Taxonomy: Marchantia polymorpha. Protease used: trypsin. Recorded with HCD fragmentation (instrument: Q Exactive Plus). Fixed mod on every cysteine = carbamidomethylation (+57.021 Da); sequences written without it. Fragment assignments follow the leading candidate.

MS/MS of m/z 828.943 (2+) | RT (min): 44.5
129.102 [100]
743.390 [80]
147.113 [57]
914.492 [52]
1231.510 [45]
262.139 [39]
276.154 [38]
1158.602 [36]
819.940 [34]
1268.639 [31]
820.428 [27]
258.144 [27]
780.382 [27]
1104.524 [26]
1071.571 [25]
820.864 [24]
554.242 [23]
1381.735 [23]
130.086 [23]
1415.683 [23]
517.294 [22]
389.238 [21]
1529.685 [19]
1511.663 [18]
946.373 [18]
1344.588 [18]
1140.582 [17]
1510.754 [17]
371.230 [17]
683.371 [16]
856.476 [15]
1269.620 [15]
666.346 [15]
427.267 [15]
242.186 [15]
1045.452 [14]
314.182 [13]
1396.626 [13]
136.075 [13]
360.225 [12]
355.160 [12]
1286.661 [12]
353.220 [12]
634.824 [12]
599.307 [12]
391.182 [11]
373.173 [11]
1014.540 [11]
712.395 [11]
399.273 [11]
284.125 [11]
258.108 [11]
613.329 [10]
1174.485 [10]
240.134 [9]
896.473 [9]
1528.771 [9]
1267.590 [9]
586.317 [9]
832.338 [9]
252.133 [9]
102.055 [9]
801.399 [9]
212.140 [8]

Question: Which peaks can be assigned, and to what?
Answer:
  147.113 y_1 +K
  276.154 y_2 +E
  389.238 y_3 +I
  517.294 y_5 +GA
  743.390 y_7 +PE
  856.476 y_8 +L
  1014.540 y_10 +GT
  1071.571 y_11 +G
  1158.602 y_12 +S
  1286.661 y_13 +Q
  1415.683 y_14 +E
  1528.771 y_15 +L
  242.186 b_2 +KL
  371.230 b_3 +E
  586.317 b_5 +QS
  801.399 b_8 +GGT
  914.492 b_9 +L
  1140.582 b_11 +PE
  599.307 b_12^2+ +G
  1268.639 b_13 +A
  634.824 b_13^2+
  1381.735 b_14 +I
  1510.754 b_15 +E
  129.102 y_1-18
  130.086 y_1-17
  258.144 y_2-18
  1269.620 y_13-17
  353.220 b_3-18
  896.473 b_9-18
  819.940 p-18^2+
  820.428 p-17^2+
  258.108 int. EQ
  284.125 int. PEG
  355.160 int. PEGA
  102.055 E immonium

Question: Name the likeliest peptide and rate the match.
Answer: KLEQSGGTLPEGAIEK - 0.99
Likely interfering peptide: KGQIGEVNYDYEDK [z=2] - y_2 262.139, b_3 314.182, y_3 391.182, b_4 427.267, y_4 554.242, b_6 613.329, b_7 712.395, y_6 832.338, y_7 946.373, b_10 1104.524, y_9 1174.485, y_10 1231.510, b_11 1267.590, y_11 1344.588, b_12 1396.626, b_13 1511.663